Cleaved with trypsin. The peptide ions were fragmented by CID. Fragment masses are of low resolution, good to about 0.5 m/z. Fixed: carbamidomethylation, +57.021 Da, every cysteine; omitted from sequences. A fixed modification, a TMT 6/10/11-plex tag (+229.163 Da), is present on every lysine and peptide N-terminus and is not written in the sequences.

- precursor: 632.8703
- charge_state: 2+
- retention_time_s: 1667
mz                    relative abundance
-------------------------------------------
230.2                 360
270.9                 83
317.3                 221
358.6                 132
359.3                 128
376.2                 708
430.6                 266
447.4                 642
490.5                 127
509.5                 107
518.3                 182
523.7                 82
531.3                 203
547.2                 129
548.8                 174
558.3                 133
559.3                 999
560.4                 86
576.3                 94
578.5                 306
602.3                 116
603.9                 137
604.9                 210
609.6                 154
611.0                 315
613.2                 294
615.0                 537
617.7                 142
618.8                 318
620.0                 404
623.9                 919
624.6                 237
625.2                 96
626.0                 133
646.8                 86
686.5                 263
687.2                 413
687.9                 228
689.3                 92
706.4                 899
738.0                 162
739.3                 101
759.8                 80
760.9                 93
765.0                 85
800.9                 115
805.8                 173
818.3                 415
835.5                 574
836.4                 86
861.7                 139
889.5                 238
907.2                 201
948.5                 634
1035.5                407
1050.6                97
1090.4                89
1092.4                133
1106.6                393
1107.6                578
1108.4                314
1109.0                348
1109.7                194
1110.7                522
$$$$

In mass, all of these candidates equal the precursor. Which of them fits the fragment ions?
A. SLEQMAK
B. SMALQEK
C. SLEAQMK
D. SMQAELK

Option A, SLEQMAK.

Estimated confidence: firm
Peak annotations: 317.3 (b1) | 359.3 (y1-NH3) | 376.2 (y1) | 447.4 (y2) | 531.3 (a3) | 559.3 (b3) | 578.5 (y3) | 623.9 (precursor-H2O^2+) | 687.2 (b4) | 706.4 (y4) | 818.3 (b5) | 835.5 (y5) | 836.4 (y5 isotope) | 889.5 (b6) | 948.5 (y6)